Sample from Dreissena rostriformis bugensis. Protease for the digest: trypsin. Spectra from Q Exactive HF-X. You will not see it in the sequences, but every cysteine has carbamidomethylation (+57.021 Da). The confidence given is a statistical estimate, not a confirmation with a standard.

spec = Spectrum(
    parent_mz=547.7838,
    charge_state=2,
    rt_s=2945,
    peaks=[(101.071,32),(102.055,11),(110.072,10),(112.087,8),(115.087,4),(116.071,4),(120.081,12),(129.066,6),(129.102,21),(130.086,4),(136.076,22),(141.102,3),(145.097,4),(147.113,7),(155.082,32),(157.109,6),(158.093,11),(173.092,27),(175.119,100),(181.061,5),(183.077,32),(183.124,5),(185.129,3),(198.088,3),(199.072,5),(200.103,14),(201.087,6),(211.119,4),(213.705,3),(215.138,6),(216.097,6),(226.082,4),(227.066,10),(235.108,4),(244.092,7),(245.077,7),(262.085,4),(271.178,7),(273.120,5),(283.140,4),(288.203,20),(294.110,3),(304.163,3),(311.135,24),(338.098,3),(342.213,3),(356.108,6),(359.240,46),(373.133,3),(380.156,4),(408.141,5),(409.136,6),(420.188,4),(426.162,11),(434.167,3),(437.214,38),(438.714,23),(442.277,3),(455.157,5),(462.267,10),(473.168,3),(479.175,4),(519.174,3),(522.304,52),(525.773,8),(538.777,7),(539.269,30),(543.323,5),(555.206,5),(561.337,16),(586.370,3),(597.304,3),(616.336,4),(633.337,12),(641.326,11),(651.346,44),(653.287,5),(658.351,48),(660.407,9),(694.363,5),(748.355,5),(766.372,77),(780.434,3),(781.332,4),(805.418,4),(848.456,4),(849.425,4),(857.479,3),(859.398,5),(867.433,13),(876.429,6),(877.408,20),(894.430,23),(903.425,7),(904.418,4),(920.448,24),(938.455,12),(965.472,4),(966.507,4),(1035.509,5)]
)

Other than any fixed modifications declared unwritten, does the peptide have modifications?
No, there is none to report.

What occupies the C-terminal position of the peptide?
R, that is, arginine.

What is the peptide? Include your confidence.
RATLTDFDR (prob. 99%)

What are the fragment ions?
175.119 = y1, 766.372 = y6, 658.351 = b6, 437.214 = y3, 539.269 = parent-NH3++, 920.448 = b8, 938.455 = y8, 120.081 = immonium F, 158.093 = y1-NH3, 641.326 = b6-NH3, 112.087 = immonium R-NH3, 538.777 = parent-H2O++, 903.425 = b8-NH3, 157.109 = y1-H2O, 748.355 = y6-H2O, 543.323 = b5, 273.120 = y2-NH3, 653.287 = y5, 479.175 = int(TDFD), 211.119 = b2-NH3, 805.418 = b7, 420.188 = y3-NH3, 442.277 = b4
Probable co-eluting peptide: EAQDEYAIR, 2+, precursor 547.76. Ions: 201.087 = b2, 288.203 = y2, 359.240 = y3, 522.304 = y4, 651.346 = y5, 894.430 = y7, 965.472 = y8